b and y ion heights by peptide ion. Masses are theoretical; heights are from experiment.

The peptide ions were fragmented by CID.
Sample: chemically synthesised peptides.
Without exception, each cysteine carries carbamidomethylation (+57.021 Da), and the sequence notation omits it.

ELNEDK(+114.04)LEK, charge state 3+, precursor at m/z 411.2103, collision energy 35
147.11 | 11 = y1;
195.12 | 5 = y3 2+;
243.13 | 3 = b2;
276.16 | 25 = y2;
316.19 | 19 = y4 2+;
373.71 | 100 = y5 2+;
389.24 | 43 = y3;
438.23 | 26 = y6 2+;
478.74 | 2 = b7 2+;
486.22 | 6 = b4;
495.25 | 28 = y7 2+;
543.26 | 2 = b8 2+;
551.79 | 1 = y8 2+;
601.25 | 4 = b5

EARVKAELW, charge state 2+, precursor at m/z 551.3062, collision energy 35
201.09 | 13 = b2;
205.10 | 44 = y1;
318.18 | 31 = y2;
328.20 | 5 = b6 2+;
357.19 | 9 = b3;
373.22 | 5 = y6 2+;
392.72 | 4 = b7 2+;
447.22 | 4 = y3;
449.26 | 80 = b8 2+;
451.27 | 4 = y7 2+;
456.26 | 13 = b4;
486.78 | 100 = y8 2+;
518.26 | 5 = y4;
584.35 | 29 = b5;
646.36 | 7 = y5;
655.39 | 20 = b6;
745.42 | 5 = y6;
784.43 | 47 = b7;
897.52 | 78 = b8

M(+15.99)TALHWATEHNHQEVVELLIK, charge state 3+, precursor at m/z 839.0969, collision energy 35
249.09 | 8 = b2;
260.20 | 12 = y2;
357.74 | 8 = y6 2+;
407.28 | 8 = y7 2+;
433.21 | 8 = b4;
471.80 | 4 = y8 2+;
486.36 | 15 = y4;
570.27 | 23 = b5;
604.36 | 15 = y10 2+;
615.41 | 15 = y5;
654.79 | 23 = b11 2+;
661.38 | 31 = y11 2+;
714.48 | 23 = y6;
723.32 | 27 = b12 2+;
729.91 | 31 = y12 2+;
756.35 | 35 = b6;
787.35 | 23 = b13 2+;
794.43 | 50 = y13 2+;
813.54 | 35 = y7;
827.39 | 42 = b7;
851.87 | 15 = b14 2+;
880.47 | 42 = y15 2+;
901.41 | 31 = b15 2+;
928.43 | 8 = b8;
942.59 | 15 = y8;
950.94 | 19 = b16 2+;
973.51 | 96 = y16 2+;
1015.46 | 31 = b17 2+;
1042.04 | 100 = y17 2+;
1057.48 | 19 = b9;
1070.65 | 35 = y9;
1072.00 | 42 = b18 2+;
1098.58 | 54 = y18 2+;
1128.55 | 85 = b19 2+;
1134.10 | 46 = y19 2+;
1184.62 | 19 = y20 2+;
1194.54 | 31 = b10;
1207.70 | 12 = y10;
1308.58 | 8 = b11;
1321.75 | 8 = y11